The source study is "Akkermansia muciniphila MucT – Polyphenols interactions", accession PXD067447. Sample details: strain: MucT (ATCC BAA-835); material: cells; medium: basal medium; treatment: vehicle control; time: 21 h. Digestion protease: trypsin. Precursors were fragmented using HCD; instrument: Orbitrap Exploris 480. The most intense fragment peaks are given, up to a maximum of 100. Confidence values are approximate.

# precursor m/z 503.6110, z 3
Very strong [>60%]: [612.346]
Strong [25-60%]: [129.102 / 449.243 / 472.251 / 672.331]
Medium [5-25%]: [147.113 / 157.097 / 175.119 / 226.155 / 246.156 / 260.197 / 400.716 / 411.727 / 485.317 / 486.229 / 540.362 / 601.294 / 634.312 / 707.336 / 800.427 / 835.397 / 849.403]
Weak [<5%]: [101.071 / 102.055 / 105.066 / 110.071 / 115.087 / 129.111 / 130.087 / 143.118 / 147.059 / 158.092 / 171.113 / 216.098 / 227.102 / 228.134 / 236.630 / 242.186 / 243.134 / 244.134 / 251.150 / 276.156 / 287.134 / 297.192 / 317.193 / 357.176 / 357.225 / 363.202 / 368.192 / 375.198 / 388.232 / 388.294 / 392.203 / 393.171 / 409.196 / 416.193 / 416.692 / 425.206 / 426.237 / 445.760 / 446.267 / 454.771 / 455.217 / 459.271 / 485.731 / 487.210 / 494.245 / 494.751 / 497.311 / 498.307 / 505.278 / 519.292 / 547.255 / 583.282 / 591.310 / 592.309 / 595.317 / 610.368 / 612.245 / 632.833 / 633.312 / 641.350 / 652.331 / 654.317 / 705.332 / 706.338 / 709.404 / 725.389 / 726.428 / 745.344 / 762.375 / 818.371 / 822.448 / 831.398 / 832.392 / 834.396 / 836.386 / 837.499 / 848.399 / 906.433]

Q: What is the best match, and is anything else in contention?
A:
  GGIIRDPKAEPEAR, probability 0.99

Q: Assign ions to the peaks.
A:
b6 612.346
y6 672.331
y8²⁺ 449.243
y4 472.251
y7²⁺ 400.716
y2 246.156
y1 175.119
y5 601.294
y7 800.427
internal-PK 226.155
b3 228.134
y3 375.198
internal-PKAE 426.237
y11²⁺ 641.350
b9-H2O²⁺ 445.760
internal-PKA 297.192
y7-NH3²⁺ 392.203
b9²⁺ 454.771
internal-PKAEPE 652.331
b10²⁺ 519.292
b6-NH3 595.317
b8 837.499
y4²⁺ 236.630
y5-H2O 583.282
E immonium 102.055
b7 709.404
internal-EP 227.102
y11-NH3²⁺ 632.833
y6-H2O 654.317
y1-NH3 158.092
Probable second peptide in the scan: VAQDMAAAAR [z=2] - b2 171.113, y3 317.193, y4 388.232, y5 459.271, y7 705.332